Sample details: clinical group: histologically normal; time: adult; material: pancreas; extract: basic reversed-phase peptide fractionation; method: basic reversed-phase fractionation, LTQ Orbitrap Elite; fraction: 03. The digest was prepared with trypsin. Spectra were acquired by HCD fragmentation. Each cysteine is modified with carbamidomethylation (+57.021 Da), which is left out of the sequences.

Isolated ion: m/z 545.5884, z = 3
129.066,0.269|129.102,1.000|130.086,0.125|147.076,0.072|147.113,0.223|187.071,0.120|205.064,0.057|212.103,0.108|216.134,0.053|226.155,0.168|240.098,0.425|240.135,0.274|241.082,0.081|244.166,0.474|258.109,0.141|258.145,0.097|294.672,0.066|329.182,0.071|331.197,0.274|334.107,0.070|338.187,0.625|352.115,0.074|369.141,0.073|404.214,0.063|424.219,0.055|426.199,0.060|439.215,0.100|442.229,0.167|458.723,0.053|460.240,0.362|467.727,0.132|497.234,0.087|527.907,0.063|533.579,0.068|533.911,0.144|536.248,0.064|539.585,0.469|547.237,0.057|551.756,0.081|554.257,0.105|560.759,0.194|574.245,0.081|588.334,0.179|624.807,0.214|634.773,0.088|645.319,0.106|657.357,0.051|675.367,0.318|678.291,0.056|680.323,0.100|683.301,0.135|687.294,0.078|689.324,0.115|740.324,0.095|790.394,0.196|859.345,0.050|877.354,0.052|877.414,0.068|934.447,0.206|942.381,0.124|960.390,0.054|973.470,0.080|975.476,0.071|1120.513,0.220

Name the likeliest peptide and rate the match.
- EQEKGEGSDSKESPK (0.99)

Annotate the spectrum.
  147.113 y1 +K
  244.166 y2 +P
  331.197 y3 +S
  460.240 y4 +E
  588.334 y5 +K
  294.672 y5^2
  675.367 y6 +S
  338.187 y6^2
  790.394 y7 +D
  439.215 y8^2 +S
  934.447 y9 +G
  467.727 y9^2
  1120.513 y11 +GE
  560.759 y11^2
  624.807 y12^2 +K
  689.324 y13^2 +E
  258.109 b2 +EQ
  960.390 b9
  129.102 y1-H2O
  130.086 y1-NH3
  226.155 y2-H2O
  442.229 y4-H2O
  657.357 y6-H2O
  329.182 y6-H2O^2
  458.723 y9-H2O^2
  551.756 y11-H2O^2
  680.323 y13-H2O^2
  240.098 b2-H2O
  241.082 b2-NH3
  369.141 b3-H2O
  497.234 b4-H2O
  554.257 b5-H2O
  683.301 b6-H2O
  740.324 b7-H2O
  942.381 b9-H2O
  687.294 b13-H2O^2
  539.585 precursor-H2O^3
  187.071 GE internal
  216.134 SK internal
  240.135 EK-H2O internal
  258.145 EK internal

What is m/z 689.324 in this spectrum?
Assignment for m/z 689.324: y13^2, i.e. the last 13 residues (EKGEGSDSKESPK), charge 2+.

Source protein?
La-related protein 1 (LARP1, Q6PKG0), residues 208 to 222.

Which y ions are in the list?
y1, y2, y3, y4, y5, y6, y7, y8, y9, y11, y12 and y13.

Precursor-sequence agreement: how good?
From the calculated m/z, 545.5883, an error of +0.2 ppm follows.